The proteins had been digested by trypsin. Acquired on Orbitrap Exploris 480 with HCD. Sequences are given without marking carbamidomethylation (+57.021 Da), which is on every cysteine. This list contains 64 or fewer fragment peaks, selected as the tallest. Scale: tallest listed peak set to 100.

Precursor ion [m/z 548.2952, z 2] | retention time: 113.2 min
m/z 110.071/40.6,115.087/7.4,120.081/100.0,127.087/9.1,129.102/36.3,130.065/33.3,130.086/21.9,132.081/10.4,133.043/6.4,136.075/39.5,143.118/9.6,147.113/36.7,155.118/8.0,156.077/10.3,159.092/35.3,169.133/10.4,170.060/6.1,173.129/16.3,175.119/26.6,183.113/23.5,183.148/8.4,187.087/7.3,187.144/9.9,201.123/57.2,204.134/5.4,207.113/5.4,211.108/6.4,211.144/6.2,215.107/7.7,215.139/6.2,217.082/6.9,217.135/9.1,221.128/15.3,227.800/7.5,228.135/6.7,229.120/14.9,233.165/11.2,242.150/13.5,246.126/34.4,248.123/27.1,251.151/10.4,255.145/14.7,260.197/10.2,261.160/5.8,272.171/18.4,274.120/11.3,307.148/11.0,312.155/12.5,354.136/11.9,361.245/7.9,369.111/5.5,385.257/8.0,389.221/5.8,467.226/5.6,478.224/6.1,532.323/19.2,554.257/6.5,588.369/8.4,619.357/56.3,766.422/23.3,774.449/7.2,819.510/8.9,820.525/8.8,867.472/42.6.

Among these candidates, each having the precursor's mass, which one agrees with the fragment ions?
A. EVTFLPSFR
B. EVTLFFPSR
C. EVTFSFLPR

Option C: EVTFSFLPR. Matched b and y ions by option: 5 for A, 4 for B and 8 for C.

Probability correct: 0.99
Fragment annotation: 120.081 is F immonium; 175.119 is y1; 201.123 is a2; 211.108 is b2-18; 229.120 is b2; 255.145 is y2-17; 272.171 is y2; 312.155 is b3-18; 385.257 is y3; 532.323 is y4; 619.357 is y5; 766.422 is y6; 867.472 is y7
Apparently also in the isolation window: TDHLSWEWNLTIK (3+, m/z 548.28): 147.113 is y1; 217.082 is b2; 260.197 is y2; 361.245 is y3; 467.226 is b4; 554.257 is b5; 588.369 is y5; 774.449 is y6